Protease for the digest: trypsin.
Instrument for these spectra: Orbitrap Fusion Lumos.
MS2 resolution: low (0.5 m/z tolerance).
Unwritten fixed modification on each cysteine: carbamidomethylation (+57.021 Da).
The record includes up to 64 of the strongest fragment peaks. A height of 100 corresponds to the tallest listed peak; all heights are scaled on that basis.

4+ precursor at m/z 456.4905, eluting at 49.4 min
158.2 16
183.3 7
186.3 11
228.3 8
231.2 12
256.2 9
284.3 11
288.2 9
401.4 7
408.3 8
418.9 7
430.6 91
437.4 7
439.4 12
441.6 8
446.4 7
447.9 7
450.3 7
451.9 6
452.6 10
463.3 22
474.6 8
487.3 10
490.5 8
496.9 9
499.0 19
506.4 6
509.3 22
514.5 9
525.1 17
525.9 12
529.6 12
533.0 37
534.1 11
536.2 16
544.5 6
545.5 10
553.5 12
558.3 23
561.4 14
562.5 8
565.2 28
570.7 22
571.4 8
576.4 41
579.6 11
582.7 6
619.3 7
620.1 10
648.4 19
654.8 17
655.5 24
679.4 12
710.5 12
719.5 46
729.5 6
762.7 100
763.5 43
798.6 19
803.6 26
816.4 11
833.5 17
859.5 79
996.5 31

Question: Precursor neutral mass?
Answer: The expression (m/z − 1.00728) × 4 evaluates to 1821.933 Da.

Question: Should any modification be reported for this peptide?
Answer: No modification to report.

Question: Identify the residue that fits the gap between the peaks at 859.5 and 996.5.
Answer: It works out to 137.0, which fits histidine (H) (residue mass 137.1).

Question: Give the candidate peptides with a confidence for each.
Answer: INASEALKHPWICQR
Match confidence: very strong, 99%
Lower-ranked matches: none

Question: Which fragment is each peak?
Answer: 228.3 [b2], 430.6 [y6++], 463.3 [y3], 487.3 [a5], 499.0 [y7++], 533.0 [y13+++], 558.3 [y4-H2O or a6], 576.4 [y4], 619.3 [y9++], 654.8 [y10++], 719.5 [y11++], 762.7 [y12++], 798.6 [y13++], 859.5 [y6], 996.5 [y7]